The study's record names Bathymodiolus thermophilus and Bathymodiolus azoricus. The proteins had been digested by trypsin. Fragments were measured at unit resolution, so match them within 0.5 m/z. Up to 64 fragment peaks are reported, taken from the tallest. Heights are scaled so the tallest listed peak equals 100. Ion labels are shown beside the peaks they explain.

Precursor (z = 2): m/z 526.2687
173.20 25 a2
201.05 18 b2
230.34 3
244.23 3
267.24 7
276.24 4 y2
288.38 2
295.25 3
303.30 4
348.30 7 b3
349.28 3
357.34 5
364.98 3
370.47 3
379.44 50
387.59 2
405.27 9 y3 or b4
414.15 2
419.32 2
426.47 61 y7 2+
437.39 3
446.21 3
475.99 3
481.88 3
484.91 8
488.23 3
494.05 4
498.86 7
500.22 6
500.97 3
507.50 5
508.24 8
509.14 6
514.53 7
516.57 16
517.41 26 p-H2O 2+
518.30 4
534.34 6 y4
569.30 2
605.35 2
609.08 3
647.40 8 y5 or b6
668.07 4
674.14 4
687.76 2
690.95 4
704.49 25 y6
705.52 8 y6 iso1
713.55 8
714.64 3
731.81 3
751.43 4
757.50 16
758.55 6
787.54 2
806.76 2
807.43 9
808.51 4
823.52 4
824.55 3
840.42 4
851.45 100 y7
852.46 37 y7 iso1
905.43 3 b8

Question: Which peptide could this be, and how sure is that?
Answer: SIFGIEEEK
Probability correct: 0.99

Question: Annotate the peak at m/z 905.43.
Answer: The ion b8 gives the peak at m/z 905.43; it corresponds to the first 8 residues (SIFGIEEE), charge 1+.

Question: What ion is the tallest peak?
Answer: m/z 851.45 corresponds to y7, i.e. the last 7 residues (FGIEEEK), charge 1+.

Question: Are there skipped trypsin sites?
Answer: No site was missed.